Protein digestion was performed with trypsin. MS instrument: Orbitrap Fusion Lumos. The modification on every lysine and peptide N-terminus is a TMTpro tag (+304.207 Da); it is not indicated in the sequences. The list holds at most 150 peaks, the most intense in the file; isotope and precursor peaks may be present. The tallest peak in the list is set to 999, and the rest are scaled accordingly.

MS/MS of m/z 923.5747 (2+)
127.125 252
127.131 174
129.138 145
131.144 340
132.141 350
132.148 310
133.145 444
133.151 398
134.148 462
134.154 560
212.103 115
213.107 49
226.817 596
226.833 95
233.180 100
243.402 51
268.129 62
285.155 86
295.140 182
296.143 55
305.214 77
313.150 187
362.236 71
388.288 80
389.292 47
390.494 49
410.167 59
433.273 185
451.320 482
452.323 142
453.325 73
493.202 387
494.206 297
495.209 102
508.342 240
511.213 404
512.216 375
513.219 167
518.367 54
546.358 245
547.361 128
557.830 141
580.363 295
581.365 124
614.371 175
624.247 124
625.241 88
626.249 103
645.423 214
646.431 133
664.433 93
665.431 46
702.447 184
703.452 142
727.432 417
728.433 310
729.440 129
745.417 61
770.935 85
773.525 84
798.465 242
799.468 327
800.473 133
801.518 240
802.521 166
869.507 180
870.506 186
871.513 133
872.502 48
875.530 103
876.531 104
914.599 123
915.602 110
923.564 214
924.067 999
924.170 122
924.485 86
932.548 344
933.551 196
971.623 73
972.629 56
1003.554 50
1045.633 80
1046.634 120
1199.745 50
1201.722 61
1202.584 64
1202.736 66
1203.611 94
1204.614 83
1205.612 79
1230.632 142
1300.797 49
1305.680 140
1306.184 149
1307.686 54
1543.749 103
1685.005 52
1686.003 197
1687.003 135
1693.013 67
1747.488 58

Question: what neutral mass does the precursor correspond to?
1845.135 Da; that is (m/z − 1.00728) times 2.

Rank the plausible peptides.
GAIVGVIGPNGVGK
Confidence: confident, 99%

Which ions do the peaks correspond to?
127.125 reporter, 127.131 reporter, 129.138 reporter, 131.144 reporter, 132.141 reporter, 132.148 reporter, 133.145 reporter, 133.151 reporter, 134.148 reporter, 134.154 reporter, 305.214 whole tag, 362.236 b1, 433.273 b2, 451.320 y1, 452.323 y1 iso1, 453.325 y1 iso2, 508.342 y2, 518.367 a3, 546.358 b3, 547.361 b3 iso1, 645.423 b4, 646.431 b4 iso1, 664.433 y4, 665.431 y4 iso1, 702.447 b5, 703.452 b5 iso1, 773.525 a6, 801.518 b6, 802.521 b6 iso1, 875.530 y6, 876.531 y6 iso1, 914.599 b7, 915.602 b7 iso1, 932.548 y7, 933.551 y7 iso1, 971.623 b8, 972.629 b8 iso1, 1045.633 y8, 1201.722 y10, 1202.736 y10 iso1, 1300.797 y11

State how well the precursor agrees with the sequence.
Theory gives m/z 923.5739; the error is then +0.8 ppm.

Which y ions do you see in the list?
y1, y2, y4, y6, y7, y8, y10 and y11.

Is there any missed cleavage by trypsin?
It has none.

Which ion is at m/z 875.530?
m/z 875.530 corresponds to y6, i.e. the last 6 residues (PNGVGK), charge 1+.